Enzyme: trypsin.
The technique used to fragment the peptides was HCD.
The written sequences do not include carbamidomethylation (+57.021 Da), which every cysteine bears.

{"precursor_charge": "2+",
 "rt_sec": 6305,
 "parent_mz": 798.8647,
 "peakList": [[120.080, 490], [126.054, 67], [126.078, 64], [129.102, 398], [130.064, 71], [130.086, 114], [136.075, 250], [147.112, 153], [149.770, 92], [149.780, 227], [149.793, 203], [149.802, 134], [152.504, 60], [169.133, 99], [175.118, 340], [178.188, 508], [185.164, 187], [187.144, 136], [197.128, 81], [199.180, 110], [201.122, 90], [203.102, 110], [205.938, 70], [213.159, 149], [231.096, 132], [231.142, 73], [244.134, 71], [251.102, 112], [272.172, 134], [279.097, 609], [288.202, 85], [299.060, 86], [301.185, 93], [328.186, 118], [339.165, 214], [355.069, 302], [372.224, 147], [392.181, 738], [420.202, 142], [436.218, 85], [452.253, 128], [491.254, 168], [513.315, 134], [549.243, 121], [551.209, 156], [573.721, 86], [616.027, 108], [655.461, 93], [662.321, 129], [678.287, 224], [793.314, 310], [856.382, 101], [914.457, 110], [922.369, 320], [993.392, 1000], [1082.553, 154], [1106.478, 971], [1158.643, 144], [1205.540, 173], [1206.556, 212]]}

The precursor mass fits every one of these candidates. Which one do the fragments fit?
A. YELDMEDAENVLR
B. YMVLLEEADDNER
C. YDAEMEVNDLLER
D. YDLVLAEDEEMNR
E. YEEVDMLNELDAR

Choice D, YDLVLAEDEEMNR. Matched b and y ions by option: 2 for A, 1 for B, 2 for C, 11 for D and 1 for E.

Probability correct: 99%
Fragment matches: imm. Y = 136.075 | y1+ = 175.118 | LV-CO internal = 185.164 | LV internal = 213.159 | a2+ = 251.102 | b2+ = 279.097 | DLV internal = 328.186 | b3+ = 392.181 | y3+ = 420.202 | b4+ = 491.254 | y4+ = 549.243 | y5+ = 678.287 | y6+ = 793.314 | y8+ = 993.392 | y9+ = 1106.478 | y10+ = 1205.540